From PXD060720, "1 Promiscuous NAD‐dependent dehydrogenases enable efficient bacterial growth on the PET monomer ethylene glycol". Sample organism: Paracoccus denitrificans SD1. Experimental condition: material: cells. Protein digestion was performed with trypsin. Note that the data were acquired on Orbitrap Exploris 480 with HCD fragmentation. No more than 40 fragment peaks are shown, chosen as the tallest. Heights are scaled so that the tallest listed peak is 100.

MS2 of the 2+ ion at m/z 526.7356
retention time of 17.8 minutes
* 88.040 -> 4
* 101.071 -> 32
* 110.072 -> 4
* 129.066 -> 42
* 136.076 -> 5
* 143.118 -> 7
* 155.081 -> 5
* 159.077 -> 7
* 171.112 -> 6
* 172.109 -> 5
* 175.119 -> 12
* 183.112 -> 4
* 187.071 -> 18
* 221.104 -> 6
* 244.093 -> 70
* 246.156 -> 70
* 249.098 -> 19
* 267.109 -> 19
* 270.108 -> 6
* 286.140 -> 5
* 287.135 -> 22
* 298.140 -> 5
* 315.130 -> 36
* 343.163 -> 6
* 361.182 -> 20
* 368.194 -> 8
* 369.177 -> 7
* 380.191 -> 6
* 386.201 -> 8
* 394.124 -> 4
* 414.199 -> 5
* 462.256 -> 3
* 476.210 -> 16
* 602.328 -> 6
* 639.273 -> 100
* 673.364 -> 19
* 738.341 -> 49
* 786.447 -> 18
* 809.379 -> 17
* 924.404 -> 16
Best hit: GADAVYDDAR
How sure: firm
Mass error: -0.4 ppm; Cleavages seen: 8 of 9; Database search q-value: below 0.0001; Species: Paracoccus denitrificans; Neutral mass: 1051.457 Da; Order not fixed by the main ion series: G1-A2
What each peak is: 88.04: imm. D; 101.07: a2; 129.07: b2; 136.08: imm. Y; 143.12: int AV-CO; 159.08: int AD-CO; 171.11: int AV; 175.12: y1; 187.07: int AD; 244.09: b3; 246.16: y2; 286.14: int DAV; 287.14: a4; 315.13: b4; 361.18: y3; 386.20: a5; 394.12: int YDD; 414.20: b5; 476.21: y4; 639.27: y5; 738.34: y6; 809.38: y7; 924.40: y8